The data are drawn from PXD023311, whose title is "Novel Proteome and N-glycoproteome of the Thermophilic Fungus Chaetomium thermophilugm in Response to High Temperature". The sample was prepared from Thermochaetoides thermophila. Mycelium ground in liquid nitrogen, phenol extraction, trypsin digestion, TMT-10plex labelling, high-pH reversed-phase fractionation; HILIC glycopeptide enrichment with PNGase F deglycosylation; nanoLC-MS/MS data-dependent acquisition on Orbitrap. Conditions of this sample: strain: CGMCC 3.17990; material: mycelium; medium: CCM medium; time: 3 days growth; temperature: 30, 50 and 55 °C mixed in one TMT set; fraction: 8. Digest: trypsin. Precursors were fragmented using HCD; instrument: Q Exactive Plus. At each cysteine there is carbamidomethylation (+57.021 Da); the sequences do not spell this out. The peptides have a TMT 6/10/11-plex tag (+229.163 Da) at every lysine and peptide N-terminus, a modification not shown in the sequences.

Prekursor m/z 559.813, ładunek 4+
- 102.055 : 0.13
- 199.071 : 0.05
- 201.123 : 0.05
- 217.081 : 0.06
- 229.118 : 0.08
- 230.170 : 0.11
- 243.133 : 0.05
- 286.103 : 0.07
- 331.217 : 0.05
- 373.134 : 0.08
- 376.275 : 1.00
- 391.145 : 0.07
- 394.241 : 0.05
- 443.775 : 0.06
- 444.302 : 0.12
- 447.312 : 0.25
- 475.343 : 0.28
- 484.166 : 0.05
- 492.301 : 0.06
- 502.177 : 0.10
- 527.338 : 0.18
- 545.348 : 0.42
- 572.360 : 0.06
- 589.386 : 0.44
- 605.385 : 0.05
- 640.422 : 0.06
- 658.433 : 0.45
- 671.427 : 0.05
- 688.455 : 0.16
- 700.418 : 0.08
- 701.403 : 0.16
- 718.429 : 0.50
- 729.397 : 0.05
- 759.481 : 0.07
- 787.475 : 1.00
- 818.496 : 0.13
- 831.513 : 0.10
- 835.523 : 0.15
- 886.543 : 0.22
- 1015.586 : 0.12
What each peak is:
- b5, 787.48
- y1, 376.28
- y4, 718.43
- b4, 658.43
- y3, 589.39
- b3, 545.35
- y2, 475.34
- b6, 886.54
- b3-H2O, 527.34
- y4-NH3, 701.40
- imm(E), 102.06
- b7, 1015.59
- b2, 444.30
- whole tag, 230.17
- y5, 831.51
- int EV, 229.12
- y4-H2O, 700.42
- a5, 759.48
- int SSDT, 391.15
- y3-NH3, 572.36
- b4-H2O, 640.42
- int ES, 217.08
- int EV-CO, 201.12
- int LE, 243.13
- b1, 331.22
- int ES-H2O, 199.07
Likeliest peptide: TITLEVESSDTIENVK
P(correct): 99%
PTMs: only the fixed ones
Order taken from the database: S8-T11